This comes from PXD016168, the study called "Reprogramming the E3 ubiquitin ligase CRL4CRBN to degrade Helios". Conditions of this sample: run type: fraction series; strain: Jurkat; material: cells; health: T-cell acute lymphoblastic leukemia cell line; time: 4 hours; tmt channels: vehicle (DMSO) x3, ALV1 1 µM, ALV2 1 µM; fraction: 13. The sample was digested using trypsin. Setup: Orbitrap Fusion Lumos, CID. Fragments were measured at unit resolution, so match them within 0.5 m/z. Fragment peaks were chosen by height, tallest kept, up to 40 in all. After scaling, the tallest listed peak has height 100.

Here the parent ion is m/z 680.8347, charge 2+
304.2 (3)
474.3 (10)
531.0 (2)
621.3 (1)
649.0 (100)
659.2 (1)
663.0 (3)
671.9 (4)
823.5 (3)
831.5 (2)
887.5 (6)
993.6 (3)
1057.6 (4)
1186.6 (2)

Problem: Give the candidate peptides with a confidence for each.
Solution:
#1 [TMT6plex]-EDM[Oxidation]PLPEER (0.99)

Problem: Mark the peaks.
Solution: 304.2: y2 | 887.5: y7 | 474.3: b2 | 621.3: b3 | 831.5: b5 | 1057.6: b7 | 1186.6: b8 | 671.9: p-H2O(2+)